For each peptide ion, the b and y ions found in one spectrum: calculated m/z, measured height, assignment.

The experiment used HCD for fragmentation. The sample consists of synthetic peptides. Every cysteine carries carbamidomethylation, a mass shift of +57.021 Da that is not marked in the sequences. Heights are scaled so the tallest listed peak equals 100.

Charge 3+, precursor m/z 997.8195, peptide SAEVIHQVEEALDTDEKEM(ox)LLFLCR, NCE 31
159.076 34 b2
175.119 42 y1
288.119 100 b3
335.150 26 y2
387.187 68 b4
448.234 29 y3
500.271 22 b5
595.302 56 y4
637.330 32 b6
677.846 14 y10 2+
708.386 42 y5
765.389 40 b7
785.884 23 y12 2+
821.470 29 y6
864.457 13 b8
899.939 9 y14 2+
935.458 10 y15 2+
968.506 27 y7
993.500 25 b9
1097.548 29 y8
1114.035 13 y18 2+
1142.536 10 b20 2+
1178.064 23 y19 2+
1193.580 36 b11
1246.593 28 y20 2+
1306.664 13 b12

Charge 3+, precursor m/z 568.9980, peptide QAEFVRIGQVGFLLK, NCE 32
147.113 60 y1
200.103 12 b2
260.197 44 y2
260.678 1 y4 2+
329.146 5 b3
338.723 2 y6 2+
373.281 14 y3
431.263 2 y8 2+
451.248 2 b8 2+
515.277 3 b9 2+
520.349 7 y4
565.856 77 y10 2+
577.371 50 y5
593.322 4 b11 2+
615.390 99 y11 2+
666.857 2 b12 2+
676.439 26 y6
688.924 100 y12 2+
723.399 1 b13 2+
753.446 85 y13 2+
779.941 2 b14 2+
788.964 31 y14 2+
804.498 5 y7
844.468 11 b7
861.519 13 y8
901.489 3 b8
974.603 6 y9

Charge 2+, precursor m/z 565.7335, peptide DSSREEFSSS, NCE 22
106.050 15 y1
193.082 73 y2
203.066 6 b2
280.114 25 y3
352.646 1 b6 2+
426.180 10 b7 2+
427.182 11 y4
446.199 4 b4
469.696 22 b8 2+
508.220 1 y9 2+
513.212 24 b9 2+
575.242 4 b5
685.268 2 y6
704.285 31 b6
841.369 2 y7
851.353 72 b7
928.401 8 y8
938.385 100 b8
1025.417 21 b9

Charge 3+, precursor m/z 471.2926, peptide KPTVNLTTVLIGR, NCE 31
175.119 13 y1
226.155 6 b2
229.658 3 y4 2+
232.140 21 y2
270.661 3 b5 2+
279.192 1 y5 2+
327.203 5 b3
345.224 55 y3
377.727 3 b7 2+
426.271 6 b4
428.250 2 b8 2+
458.309 100 y4
540.314 35 b5
557.377 44 y5
653.398 36 b6
658.425 69 y6
754.446 8 b7
759.472 13 y7
855.493 16 b8
954.562 10 b9
1067.646 3 b10

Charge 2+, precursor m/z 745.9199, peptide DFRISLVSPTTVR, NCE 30
175.119 7 y1
263.103 1 b2
274.187 1 y2
375.235 1 y3
419.204 3 b3
532.288 1 b4
573.336 1 y5
614.872 2 y11 2+
660.367 3 y6
688.406 100 y12 2+
732.404 1 b6
759.436 3 y7
831.472 2 b7
872.520 1 y8
918.504 2 b8
959.552 4 y9
1072.636 4 y10
1116.605 1 b10
1217.652 1 b11
1316.721 2 b12

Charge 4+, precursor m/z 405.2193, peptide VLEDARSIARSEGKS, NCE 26
106.050 6 y1
213.160 7 b2
234.145 1 y2
291.166 2 y3
332.175 1 y6 2+
342.202 1 b3
367.693 1 y7 2+
387.883 28 y11 3+
424.235 1 y8 2+
426.225 6 y12 3+
457.229 2 b4
467.751 1 y9 2+
469.239 86 y13 3+
478.264 5 b9 2+
506.934 100 y14 3+
545.802 1 y10 2+
581.320 3 y11 2+
638.834 4 y12 2+
703.355 3 y13 2+
734.379 1 y7